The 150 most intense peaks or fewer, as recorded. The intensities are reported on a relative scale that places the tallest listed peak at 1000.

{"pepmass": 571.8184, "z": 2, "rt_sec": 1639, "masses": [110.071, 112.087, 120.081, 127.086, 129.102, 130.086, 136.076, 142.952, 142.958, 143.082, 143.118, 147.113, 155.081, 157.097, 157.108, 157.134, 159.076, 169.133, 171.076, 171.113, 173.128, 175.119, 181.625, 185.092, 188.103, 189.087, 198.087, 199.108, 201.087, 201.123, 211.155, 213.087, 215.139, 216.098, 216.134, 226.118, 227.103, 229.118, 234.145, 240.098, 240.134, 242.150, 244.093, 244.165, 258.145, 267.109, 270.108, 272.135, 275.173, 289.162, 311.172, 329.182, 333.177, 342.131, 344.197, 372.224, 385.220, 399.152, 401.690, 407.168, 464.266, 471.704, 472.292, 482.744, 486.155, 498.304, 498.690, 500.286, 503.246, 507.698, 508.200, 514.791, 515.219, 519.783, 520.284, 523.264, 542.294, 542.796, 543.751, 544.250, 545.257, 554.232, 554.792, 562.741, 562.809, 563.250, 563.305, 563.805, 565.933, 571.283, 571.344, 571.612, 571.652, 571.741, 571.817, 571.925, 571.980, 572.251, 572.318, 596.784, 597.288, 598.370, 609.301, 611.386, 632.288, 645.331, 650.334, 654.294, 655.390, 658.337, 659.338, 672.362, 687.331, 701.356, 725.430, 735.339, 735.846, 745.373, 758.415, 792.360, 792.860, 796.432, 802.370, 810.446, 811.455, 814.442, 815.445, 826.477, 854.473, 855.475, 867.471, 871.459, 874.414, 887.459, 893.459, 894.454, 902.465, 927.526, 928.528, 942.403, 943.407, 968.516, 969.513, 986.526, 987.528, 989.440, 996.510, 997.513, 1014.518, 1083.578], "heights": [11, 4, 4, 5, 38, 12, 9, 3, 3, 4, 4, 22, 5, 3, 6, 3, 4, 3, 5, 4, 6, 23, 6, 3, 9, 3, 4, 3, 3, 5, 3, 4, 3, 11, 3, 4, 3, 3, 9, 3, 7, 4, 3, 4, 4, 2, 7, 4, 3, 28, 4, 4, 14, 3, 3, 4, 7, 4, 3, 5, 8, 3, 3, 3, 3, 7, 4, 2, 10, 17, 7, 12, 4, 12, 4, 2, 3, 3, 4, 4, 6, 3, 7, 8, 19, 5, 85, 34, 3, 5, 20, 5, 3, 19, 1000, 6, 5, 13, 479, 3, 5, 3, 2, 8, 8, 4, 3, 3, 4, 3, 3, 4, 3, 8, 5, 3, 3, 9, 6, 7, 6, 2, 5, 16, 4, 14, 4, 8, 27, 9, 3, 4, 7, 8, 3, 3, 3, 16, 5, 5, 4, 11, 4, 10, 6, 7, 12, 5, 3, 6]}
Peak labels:
- 112.087: immonium R-NH3
- 157.108: y1-H2O
- 175.119: y1
- 272.135: y2-NH3
- 289.162: y2
- 385.220: b3
- 498.304: b4
- 515.219: y4-NH3
- 562.809: precursor-H2O^2
- 563.305: precursor-NH3^2
- 563.805: precursor-NH3^2+i
- 571.817: precursor^2
- 611.386: b5
- 645.331: y5
- 725.430: b6
- 758.415: y6
- 826.477: a7
- 854.473: b7
- 855.475: b7+i
- 887.459: y7
- 968.516: b8
- 969.513: b8+i
- 986.526: y8
- 987.528: y8+i
Ranked matches:
#1 RVELLNENR (very high)
Modified residues: none; Calculated monoisotopic mass: 1141.6204 Da; Mass error: +1.6 ppm; Species: Cricetulus griseus

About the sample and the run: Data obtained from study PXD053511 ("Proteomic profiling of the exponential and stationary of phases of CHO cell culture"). Sample source (organism): Cricetulus griseus. Conditions of this sample: strain: CHO-K1GS (non-antibody producing); material: cell pellet; medium: CD FortiCHO with 4 mM L-glutamine; treatment: cycloheximide before harvest; dose: 100 µg/ml for 5 min; time: 96 h (exponential phase). Digestion enzyme: trypsin. Note that the data were acquired on Orbitrap Eclipse with HCD fragmentation.